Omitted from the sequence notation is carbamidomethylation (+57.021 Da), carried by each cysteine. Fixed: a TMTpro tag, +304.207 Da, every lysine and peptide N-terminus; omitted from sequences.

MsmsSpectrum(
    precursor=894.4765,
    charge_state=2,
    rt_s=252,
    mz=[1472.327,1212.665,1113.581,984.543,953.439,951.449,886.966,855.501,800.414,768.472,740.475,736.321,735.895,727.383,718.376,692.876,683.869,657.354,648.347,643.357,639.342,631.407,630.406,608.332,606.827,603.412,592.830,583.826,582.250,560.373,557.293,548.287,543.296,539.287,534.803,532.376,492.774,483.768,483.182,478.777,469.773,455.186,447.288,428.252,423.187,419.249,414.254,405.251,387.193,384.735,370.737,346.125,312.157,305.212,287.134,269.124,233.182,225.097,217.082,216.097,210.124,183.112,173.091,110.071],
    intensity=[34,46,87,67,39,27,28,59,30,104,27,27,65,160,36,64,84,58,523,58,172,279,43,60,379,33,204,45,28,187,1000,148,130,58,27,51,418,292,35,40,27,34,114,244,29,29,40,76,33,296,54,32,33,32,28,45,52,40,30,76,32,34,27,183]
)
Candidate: AALAHSEEVTASQVA
Estimated probability: 99%
Mods: only the fixed ones
Chemical formula: C70[13C]7H127N19[15N]2O27
Bonds covered: 11 of 14
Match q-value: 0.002
Source protein: Plectin (PLEC, Q15149)
Protein positions: 2744-2758
Taxon: Homo sapiens
Specificity: one end was not made by the enzyme
Residues the ladder does not order: A1-A2, S12-Q13, V14-A15
Assigned peaks:
ion	m/z
b2 +AA	447.288
b3 +L	560.373
b4 +A	631.407
b5 +H	768.472
b6 +S	855.501
b7 +E	984.543
b7^2	492.774
b8 +E	1113.581
b8^2	557.293
b9 +V	1212.665
b9^2	606.827
b10^2 +T	657.354
b11^2 +A	692.876
b13^2 +SQ	800.414
y4-17	387.193
b7-18^2	483.768
b8-18^2	548.287
b10-18^2	648.347
b11-18^2	683.869
b12-18^2	727.383
a3	532.376
a4	603.412
a5	740.475
internal TA	173.091
internal SQ	216.097
internal SE	217.082
internal HS	225.097
internal ASQ-18	269.124
internal ASQ	287.134
internal SEE	346.125
internal HSEE	483.182
Imm-H	110.071
tag ion	305.212

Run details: The sample was sourced from Homo sapiens. Experimental condition: run type: fraction series; material: spinal cord tissue; extract: high-pH reversed-phase peptide fraction; fraction: 49. Proteolytic enzyme: trypsin. Acquired on Orbitrap Astral with HCD.